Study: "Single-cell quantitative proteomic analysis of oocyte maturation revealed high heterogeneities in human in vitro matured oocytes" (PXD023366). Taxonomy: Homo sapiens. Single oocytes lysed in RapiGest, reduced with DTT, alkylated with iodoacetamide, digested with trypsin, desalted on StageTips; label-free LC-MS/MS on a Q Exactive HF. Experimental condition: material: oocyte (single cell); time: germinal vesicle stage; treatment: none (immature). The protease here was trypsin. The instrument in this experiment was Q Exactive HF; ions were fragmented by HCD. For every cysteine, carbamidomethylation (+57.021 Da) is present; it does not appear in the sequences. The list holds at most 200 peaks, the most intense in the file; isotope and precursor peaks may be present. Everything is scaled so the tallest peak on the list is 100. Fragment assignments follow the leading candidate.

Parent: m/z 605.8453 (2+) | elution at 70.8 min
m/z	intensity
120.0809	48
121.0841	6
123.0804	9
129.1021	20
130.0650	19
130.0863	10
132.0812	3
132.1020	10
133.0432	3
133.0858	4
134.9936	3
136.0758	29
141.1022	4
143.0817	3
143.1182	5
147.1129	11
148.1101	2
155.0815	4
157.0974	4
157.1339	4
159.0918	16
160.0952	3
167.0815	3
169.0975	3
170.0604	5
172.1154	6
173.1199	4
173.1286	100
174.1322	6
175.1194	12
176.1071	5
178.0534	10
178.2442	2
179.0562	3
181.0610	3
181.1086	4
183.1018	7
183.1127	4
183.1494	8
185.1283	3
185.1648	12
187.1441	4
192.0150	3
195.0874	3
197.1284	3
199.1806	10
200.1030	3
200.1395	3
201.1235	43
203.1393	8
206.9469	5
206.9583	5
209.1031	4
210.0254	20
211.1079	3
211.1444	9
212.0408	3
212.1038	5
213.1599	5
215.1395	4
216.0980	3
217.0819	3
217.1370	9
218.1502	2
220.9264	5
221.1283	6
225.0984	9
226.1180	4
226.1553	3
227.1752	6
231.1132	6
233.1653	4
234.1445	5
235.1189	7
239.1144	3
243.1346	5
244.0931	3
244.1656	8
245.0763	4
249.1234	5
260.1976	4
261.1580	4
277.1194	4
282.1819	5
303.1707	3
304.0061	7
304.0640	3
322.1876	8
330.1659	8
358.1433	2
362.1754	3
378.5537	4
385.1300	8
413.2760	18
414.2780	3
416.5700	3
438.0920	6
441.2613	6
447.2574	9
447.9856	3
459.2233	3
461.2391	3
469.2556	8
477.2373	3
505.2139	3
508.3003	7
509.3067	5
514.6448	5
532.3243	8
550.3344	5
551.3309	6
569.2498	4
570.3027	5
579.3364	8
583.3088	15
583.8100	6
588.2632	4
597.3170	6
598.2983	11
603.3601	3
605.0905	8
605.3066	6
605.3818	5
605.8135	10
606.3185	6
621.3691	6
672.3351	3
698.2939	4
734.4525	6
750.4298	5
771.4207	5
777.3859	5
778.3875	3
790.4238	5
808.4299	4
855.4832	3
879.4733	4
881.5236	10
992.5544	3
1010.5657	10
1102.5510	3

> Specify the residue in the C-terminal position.
Residue: leucine or isoleucine (L/I).

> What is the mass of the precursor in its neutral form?
It is 1209.676 Da, since (m/z − 1.00728) × 2 gives that value.

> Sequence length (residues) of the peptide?
11 residues.

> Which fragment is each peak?
imm F at 120.0809; imm F 13C at 121.0841; y1+ at 132.1020; a2+ at 173.1286; a2+ 13C at 174.1322; b2-H2O+ at 183.1127; y2-H2O+ at 185.1283; b2+ at 201.1235; y2+ at 203.1393; internal-PLA at 282.1819; internal-LAH at 322.1876; b3+ at 330.1659; y4+ at 413.2760; y4+ 13C at 414.2780; y8++ at 441.2613; b4-H2O+ at 459.2233; internal-EFLA at 461.2391; internal-FLAH at 469.2556; b4+ at 477.2373; y5+ at 550.3344; y6+ at 621.3691; y7+ at 734.4525; y8+ at 881.5236; y9-H2O+ at 992.5544; y9+ at 1010.5657

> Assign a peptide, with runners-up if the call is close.
- SLEFLAHPLAL [99%]

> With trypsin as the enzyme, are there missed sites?
Missed sites: 0.

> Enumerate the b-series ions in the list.
b2, b3 and b4.

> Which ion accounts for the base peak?
The ion a2+ accounts for m/z 173.1286: the first 2 residues (SL), charge 1+, minus CO.

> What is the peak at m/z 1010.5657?
The signal at m/z 1010.5657 is annotated y9+: the last 9 residues (EFLAHPLAL), charge 1+.